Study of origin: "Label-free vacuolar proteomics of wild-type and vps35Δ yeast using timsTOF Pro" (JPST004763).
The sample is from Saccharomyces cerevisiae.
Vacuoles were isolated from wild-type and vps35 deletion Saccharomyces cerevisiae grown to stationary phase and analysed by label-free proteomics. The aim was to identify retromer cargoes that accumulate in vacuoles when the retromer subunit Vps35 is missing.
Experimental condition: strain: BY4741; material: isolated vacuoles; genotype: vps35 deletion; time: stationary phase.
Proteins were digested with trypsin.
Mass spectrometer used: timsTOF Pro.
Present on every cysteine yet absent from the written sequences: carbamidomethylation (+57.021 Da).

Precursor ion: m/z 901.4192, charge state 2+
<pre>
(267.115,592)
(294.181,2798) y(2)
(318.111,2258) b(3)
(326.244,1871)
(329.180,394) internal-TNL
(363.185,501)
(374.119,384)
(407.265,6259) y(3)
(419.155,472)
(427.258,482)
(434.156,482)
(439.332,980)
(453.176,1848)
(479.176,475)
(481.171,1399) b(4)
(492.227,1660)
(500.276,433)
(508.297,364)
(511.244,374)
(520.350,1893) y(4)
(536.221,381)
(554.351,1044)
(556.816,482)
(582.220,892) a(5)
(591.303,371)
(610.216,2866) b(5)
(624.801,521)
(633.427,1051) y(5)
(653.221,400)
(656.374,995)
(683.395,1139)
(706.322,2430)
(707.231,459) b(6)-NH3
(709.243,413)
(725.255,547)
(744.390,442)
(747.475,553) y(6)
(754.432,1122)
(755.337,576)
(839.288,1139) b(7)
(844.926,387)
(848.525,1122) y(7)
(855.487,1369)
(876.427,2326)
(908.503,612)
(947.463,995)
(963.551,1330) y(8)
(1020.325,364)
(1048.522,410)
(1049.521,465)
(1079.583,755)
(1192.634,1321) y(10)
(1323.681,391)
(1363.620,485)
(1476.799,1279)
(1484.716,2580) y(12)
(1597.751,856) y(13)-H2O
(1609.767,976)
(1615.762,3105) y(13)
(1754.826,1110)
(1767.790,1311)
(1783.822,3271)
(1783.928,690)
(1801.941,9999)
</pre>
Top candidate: ADMYENDDTNLILFK
Estimated confidence: 99%
Other contenders: -
Molecular formula: C79H120N18O28S | Intensity explained: 40% | Organism: Saccharomyces cerevisiae | Observed mass: 1800.824 Da | Residues the ladder does not order: A1-D2, N6-D7, F14-K15
Likely co-fragmented peptide: ILVLDEATAAVDVETDK (2+), giving b(3) 326.244, y(3) 363.185, y(4) 492.227, b(5) 554.351, b(6) 683.395, y(6) 706.322, b(7) 754.432, b(8) 855.487, y(8) 876.427, y(9) 947.463, y(13) 1363.620